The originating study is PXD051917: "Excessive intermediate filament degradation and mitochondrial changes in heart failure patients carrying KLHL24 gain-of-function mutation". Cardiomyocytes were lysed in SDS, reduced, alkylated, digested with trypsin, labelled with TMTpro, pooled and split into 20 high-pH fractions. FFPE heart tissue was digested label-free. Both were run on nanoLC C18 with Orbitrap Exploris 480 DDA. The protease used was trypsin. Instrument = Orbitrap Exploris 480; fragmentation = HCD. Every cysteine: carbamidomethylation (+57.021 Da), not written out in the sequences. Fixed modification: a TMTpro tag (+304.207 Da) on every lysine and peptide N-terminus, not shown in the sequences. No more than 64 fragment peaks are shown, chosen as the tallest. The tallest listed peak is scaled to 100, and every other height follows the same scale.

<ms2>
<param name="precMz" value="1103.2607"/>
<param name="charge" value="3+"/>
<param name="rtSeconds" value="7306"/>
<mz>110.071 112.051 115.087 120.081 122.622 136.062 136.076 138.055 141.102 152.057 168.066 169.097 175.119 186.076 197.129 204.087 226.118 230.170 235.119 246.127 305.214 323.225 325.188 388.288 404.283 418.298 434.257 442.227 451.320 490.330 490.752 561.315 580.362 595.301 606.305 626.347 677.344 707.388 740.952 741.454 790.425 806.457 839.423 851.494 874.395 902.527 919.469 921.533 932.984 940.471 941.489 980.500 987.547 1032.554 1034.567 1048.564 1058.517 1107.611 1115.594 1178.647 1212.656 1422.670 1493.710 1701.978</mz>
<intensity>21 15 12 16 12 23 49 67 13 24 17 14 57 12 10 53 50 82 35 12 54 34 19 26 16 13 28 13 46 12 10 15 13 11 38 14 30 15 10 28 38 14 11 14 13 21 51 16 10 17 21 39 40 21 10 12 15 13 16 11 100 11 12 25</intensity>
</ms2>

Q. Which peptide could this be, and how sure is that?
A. EGDALELTCEAIGKPQPVMVTWVR
Estimated probability: 0.99
Alternative assignments: none

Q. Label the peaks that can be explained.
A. 175.119 -> y1, 561.315 -> y4, 987.547 -> y8, 1115.594 -> y9, 1212.656 -> y10, 1701.978 -> y12, 851.494 -> y12^2, 434.257 -> b1, 606.305 -> b3, 677.344 -> b4, 790.425 -> b5, 919.469 -> b6, 1032.554 -> b7, 1422.670 -> b10, 1493.710 -> b11, 1048.564 -> b14^2, 325.188 -> int(QPV), 305.214 -> intact tag

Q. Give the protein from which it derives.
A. Cell adhesion molecule 1 (CADM1, Q9BY67), residues 259 to 282.

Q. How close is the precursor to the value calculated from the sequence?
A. Compared with the calculated m/z (1103.2607), the error amounts to 0.0 ppm.

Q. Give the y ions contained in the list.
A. y1, y4, y8, y9, y10 and y12.